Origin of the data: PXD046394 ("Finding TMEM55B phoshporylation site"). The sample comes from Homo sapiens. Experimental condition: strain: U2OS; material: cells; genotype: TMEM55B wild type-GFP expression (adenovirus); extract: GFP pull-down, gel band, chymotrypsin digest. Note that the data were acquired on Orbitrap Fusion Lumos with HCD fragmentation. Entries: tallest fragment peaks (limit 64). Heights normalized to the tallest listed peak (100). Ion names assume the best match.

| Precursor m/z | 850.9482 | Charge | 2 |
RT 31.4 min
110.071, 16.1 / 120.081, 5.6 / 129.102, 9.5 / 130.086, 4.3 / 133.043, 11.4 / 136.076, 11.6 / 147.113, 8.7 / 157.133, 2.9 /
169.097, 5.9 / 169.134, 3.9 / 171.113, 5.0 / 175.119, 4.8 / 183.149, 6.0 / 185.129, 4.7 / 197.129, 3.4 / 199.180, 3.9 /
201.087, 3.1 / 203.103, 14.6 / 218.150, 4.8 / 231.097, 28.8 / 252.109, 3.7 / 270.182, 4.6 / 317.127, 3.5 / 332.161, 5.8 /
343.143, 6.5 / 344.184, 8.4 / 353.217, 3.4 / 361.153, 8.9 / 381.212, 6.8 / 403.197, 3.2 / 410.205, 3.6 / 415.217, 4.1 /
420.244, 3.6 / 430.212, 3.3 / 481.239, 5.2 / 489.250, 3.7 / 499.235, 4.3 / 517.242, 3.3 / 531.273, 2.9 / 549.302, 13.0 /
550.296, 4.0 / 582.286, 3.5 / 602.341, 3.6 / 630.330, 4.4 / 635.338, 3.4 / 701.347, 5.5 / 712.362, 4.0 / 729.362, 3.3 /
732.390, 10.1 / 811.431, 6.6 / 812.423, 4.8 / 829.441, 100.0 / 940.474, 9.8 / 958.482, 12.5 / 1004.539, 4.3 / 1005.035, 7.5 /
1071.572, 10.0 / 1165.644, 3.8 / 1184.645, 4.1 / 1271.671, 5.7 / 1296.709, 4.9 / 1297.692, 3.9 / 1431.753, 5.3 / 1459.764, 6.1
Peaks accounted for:
147.11  y1 +K
420.24  y4 +ATT
635.34  y6 +SQ
732.39  y7 +P
829.44  y8 +P
958.48  y9 +E
1071.57  y10 +L
1184.65  y11 +L
1271.67  y12 +S
171.11  b2 +IG
270.18  b3 +V
430.21  b4 +C[+57.0215]
517.24  b5 +S
630.33  b6 +L
129.10  y1-H2O
130.09  y1-NH3
531.27  y5-NH3
811.43  y8-H2O
812.42  y8-NH3
940.47  y9-H2O
499.24  b5-H2O
489.25  a5
203.10  int TT
317.13  int GVC[+57.0215]
343.14  int C[+57.0215]SL-H2O
361.15  int C[+57.0215]SL
410.21  int PPSQ
481.24  int PPSQA
582.29  int PPSQAT
133.04  immonium C(cam)
Likeliest peptide: IGVC[+57.0215]SLLEPPSQATTK
Confidence in the match: high
PTMs: carbamidomethylation on C4; Molecular formula: C73H125N19O25S; Calculated mass: 1699.8815 Da; Precursor error: +0.2 ppm; Share of listed intensity explained: 57%; Protein match: WD repeat-containing protein 81 (WDR81, Q562E7); Protein positions: 1891-1906; Organism: Homo sapiens; Neutral mass: 1699.882 Da
Likely interfering peptide: TELAEPIAIRPTSETVMYPAYAK (3+), giving y2 218.15, b2 231.10, b3 344.18, y3 381.21, b4 415.22, y5 549.30, y6 712.36